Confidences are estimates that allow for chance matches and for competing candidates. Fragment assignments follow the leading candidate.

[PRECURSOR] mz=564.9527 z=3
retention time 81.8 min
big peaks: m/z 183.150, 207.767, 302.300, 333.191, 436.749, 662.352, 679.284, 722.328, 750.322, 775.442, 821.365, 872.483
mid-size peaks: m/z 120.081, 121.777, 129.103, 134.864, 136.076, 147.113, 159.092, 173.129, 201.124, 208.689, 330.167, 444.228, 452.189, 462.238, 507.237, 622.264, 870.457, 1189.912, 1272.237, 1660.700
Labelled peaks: 821.365 b8 | 750.322 b7 | 662.352 y5 | 679.284 b6 | 333.191 y2 | 436.749 y7^2 | 872.483 y7 | 775.442 y6 | 722.328 a7 | 622.264 b5 | 201.124 int. IS | 507.237 b4 | 147.113 y1 | 159.092 imm W | 444.228 y3-18 | 330.167 int. SLE | 462.238 y3 | 173.129 int. IS-28 | 129.103 y1-18
Best match: C(pyrocam)LIHDGAAPISLEWK
Probability: 0.70

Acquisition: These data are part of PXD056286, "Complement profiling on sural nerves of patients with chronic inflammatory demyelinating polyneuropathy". Origin (species): Homo sapiens. Nerve lysed in 5% SDS Tris buffer with sonication, reduced with TCEP, alkylated with IAA, S-Trap trypsin digestion. 1 µg peptides on nanoLC C18 120 min gradient, Q Exactive HF, DDA. The peptides result from digestion with trypsin. These are HCD spectra acquired on Q Exactive HF.